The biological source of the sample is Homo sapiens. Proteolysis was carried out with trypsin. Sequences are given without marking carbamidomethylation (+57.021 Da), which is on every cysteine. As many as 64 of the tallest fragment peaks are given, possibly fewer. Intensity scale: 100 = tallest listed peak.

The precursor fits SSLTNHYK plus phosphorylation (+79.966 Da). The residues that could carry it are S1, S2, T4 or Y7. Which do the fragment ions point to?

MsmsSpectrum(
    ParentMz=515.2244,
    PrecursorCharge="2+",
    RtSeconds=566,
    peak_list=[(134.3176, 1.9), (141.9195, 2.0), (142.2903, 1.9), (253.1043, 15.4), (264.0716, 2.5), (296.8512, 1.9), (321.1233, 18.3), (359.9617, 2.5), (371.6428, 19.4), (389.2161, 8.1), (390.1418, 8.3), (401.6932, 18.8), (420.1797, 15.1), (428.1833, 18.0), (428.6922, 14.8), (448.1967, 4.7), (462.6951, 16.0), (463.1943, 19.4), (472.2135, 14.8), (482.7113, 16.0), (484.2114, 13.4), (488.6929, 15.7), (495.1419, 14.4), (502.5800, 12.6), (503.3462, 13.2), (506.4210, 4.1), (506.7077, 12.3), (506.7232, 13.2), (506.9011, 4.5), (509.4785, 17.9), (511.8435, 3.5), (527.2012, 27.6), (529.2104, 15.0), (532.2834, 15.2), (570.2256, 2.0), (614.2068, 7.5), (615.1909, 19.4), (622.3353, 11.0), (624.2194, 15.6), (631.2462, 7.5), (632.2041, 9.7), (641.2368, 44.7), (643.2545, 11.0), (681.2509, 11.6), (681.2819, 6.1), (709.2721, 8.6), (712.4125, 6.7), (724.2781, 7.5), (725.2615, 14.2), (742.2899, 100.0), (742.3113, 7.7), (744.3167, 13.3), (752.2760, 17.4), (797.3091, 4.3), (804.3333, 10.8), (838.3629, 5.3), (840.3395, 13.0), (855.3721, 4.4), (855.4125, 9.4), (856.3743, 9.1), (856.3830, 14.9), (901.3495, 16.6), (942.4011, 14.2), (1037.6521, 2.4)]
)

The location is Y7: SSLTNHY[Phospho]K. Localization to Y7 is in line with y4^2 at 321.1233, y3 at 527.2012 and y4 at 641.2368; localization to T4 is not. Fits Y7, not S2: y3 at 527.2012, y4 at 641.2368 and y5 at 742.2899. The ion evidence from y3 at 527.2012, y4 at 641.2368 and y5 at 742.2899 matches a modified Y7 and not a modification on S1.

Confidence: 0.99
Peak assignments:
- 742.2899: y5
- 641.2368: y4
- 527.2012: y3
- 463.1943: y7-NH3^2
- 371.6428: y5^2
- 321.1233: y4^2
- 428.1833: y6^2
- 462.6951: y7-H2O^2
- 624.2194: y4-NH3
- 725.2615: y5-NH3
- 942.4011: y7
- 506.7077: p-NH3^2
- 390.1418: y2
- 724.2781: y5-H2O
- 838.3629: y6-NH3
- 855.3721: y6